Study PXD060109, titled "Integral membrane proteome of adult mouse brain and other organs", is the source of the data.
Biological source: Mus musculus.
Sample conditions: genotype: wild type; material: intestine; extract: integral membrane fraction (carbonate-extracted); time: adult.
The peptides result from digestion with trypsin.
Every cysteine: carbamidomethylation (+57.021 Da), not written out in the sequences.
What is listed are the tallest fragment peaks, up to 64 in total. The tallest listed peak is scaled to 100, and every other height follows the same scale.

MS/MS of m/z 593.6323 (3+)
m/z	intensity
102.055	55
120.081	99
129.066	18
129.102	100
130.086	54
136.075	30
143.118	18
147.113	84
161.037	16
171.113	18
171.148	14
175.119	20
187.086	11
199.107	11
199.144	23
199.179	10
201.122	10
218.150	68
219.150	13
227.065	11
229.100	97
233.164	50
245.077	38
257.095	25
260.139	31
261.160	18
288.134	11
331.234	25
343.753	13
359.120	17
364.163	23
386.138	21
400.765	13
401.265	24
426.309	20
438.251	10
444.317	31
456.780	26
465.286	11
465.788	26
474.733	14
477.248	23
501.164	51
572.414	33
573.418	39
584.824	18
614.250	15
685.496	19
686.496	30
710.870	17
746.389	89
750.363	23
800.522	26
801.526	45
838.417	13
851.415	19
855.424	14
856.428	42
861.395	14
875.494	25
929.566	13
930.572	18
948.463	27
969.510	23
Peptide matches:
1. FIVNDELPTCILCGK: very strong
Theoretical neutral mass: 1777.8743 Da
Precursor error: +0.4 ppm
Matched intensity: 33%
Cleavages seen: 7 of 14
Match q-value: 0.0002
Protein match: Dimethylaniline monooxygenase [N-oxide-forming] 4 (Fmo4, Q8VHG0)
Position in protein: 280-294
Protein's organism: Mus musculus
Observed mass: 1777.875 Da
Assigned peaks: 102.055 = immonium E, 120.081 = immonium F, 129.102 = y1-H2O, 130.086 = y1-NH3, 147.113 = y1, 233.164 = a2, 261.160 = b2, 359.120 = NDE internal, 364.163 = y3, 474.733 = y8++, 477.248 = y4, 750.363 = y6, 851.415 = y7, 948.463 = y8